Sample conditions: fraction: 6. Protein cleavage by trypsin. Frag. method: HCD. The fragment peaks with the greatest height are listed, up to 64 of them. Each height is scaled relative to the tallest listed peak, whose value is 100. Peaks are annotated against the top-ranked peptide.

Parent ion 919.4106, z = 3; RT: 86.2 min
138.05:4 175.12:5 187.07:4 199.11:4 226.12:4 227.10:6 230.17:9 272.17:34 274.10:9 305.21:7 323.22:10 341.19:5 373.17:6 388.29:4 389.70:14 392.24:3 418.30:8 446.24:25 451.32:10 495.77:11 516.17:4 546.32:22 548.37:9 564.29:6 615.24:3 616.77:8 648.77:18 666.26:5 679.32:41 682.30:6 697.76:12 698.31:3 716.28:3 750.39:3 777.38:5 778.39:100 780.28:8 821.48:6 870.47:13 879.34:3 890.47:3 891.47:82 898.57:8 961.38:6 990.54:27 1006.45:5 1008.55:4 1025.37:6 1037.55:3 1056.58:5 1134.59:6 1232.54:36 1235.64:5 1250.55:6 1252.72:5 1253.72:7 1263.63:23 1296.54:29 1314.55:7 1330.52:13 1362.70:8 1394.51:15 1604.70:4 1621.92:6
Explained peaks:
- y1, 175.12
- y2, 272.17
- y6, 780.28
- y7, 879.34
- y11, 1394.51
- y11 2+, 697.76
- b3, 564.29
- b4, 679.32
- b5, 778.39
- b6, 891.47
- b7, 990.54
- b9, 1134.59
- b10, 1263.63
- b11, 1362.70
- y3-H3PO4, 341.19
- y6-H3PO4, 682.30
- y6-CH4SO, 716.28
- y11-H3PO4, 1296.54
- y11-CH4SO, 1330.52
- y11-H3PO4 2+, 648.77
- y12-H3PO4 2+, 698.31
- a5, 750.39
- a10, 1235.64
- internal GE, 187.07
- internal PE-CO, 199.11
- internal PE, 227.10
- internal SGE, 274.10
- internal VSGE, 373.17
- internal PEC(cam)E, 516.17
- internal PEC(cam)EV, 615.24
- cleaved tag, 305.21
Candidate: (tmtpro)-GSDDVLVSGEVPEC(cam)EVGHM(ox)S(ph)PR
Confidence: secure
Could also be: none in contention
PTMs: a TMTpro tag on the N-terminus, carbamidomethylation on C14, oxidation on M19 and phosphorylation on S20; Formula: C104[13C]7H180N29[15N]2O44PS2; Explained intensity: 64%; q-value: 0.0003; Precursor neutral mass: 2755.210 Da; Order not shown by the fragments: G1-D3, S8-G9, P12-E15, G17-S20